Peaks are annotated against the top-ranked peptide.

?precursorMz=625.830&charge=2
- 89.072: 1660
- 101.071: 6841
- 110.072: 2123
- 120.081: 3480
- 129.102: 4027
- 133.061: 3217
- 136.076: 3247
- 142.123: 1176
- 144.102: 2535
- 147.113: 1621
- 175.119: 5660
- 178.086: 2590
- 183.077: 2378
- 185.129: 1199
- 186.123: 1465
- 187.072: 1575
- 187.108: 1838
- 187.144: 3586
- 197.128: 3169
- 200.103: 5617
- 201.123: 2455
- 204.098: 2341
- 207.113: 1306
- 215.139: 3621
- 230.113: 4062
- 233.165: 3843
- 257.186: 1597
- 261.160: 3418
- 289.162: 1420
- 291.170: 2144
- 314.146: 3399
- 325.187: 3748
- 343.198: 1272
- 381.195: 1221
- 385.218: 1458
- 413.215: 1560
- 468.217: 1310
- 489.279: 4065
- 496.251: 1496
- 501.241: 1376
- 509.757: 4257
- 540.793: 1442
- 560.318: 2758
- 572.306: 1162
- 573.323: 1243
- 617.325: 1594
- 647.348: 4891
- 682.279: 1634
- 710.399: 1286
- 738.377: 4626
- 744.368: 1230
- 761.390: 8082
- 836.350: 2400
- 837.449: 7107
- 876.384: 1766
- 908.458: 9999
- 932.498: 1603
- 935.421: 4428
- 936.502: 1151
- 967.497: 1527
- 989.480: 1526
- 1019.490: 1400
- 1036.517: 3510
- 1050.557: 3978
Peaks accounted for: {"y1 +R": 175.119, "y2 +N": 289.162, "y4 +SL": 489.279, "y5 +A": 560.318, "y6 +S": 647.348, "y7 +N": 761.390, "y7^2+": 381.195, "y8 +F": 908.458, "y9 +Q": 1036.517, "b2 +LT": 215.139, "b3 +Q": 343.198, "y3-17": 385.218, "y9-17": 1019.490, "y9-18^2+": 509.757, "b2-18": 197.128, "b3-18": 325.187, "b7-18": 744.368, "a2": 187.144, "Q immonium": 101.071, "F immonium": 120.081}
Ranked matches:
#1 LTQFNSASLNR (confidence 0.99)
Molecular formula: C53H87N17O18 | Cleavages seen: 8 of 10 | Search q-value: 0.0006

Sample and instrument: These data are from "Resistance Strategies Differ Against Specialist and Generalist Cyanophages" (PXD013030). The sample: organism: Synechococcus; treatment: cyanophage infection. Digestion was done with trypsin. Mass spectrometer Q Exactive, fragmentation HCD.